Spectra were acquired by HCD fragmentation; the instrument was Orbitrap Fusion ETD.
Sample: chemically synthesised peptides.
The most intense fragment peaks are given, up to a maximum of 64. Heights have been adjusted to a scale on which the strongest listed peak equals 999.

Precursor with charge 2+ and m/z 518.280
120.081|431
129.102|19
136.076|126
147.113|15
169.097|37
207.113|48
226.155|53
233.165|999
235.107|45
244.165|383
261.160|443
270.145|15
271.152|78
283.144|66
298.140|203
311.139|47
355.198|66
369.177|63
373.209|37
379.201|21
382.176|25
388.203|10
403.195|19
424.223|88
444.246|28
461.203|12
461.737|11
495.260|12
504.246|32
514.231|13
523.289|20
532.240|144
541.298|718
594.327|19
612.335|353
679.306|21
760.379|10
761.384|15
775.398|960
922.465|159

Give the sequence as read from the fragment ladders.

A precursor at m/z 518.280 with charge 2+ means a neutral mass of 1034.545 Da.

Take water plus a proton (19.018) as the start and read the y series from the C-terminus:
y1 147.113: +128.095 = K
y2 244.165: +97.052 = P
y3 373.209: +129.044 = E
y4 444.246: +71.037 = A
y5 541.298: +97.052 = P
y6 612.335: +71.037 = A
y7 775.398: +163.063 = Y
y8 922.465: +147.067 = F
From: last y ion; to: whole peptide (MH+); difference: 113.09 = L/I

b-ion series, N-terminus onward, starting at 1.007 (a proton):
b2 261.160: +260.153 = a gap that fits F + L/I (order open)
b3 424.223: +163.063 = Y
b4 495.260: +71.037 = A

The spectrum matches LFYAPAEPK, whose calculated mass is 1034.544 Da. The ladders do not distinguish L from I.

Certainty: 0.99
Peak identities: 147.113: y1, 244.165: y2, 373.209: y3, 444.246: y4, 541.298: y5, 271.152: y5++, 612.335: y6, 775.398: y7, 388.203: y7++, 922.465: y8, 461.737: y8++, 261.160: b2, 424.223: b3, 495.260: b4, 129.102: y1-H2O, 226.155: y2-H2O, 355.198: y3-H2O, 523.289: y5-H2O, 594.327: y6-H2O, 379.201: y7-H2O++, 233.165: a2, 169.097: internal-AP, 207.113: internal-YA-CO, 235.107: internal-YA, 283.144: internal-FY-CO, 298.140: internal-PAE, 311.139: internal-FY, 369.177: internal-APAE, 382.176: internal-FYA, 403.195: internal-YAPA, 120.081: Imm-F, 136.076: Imm-Y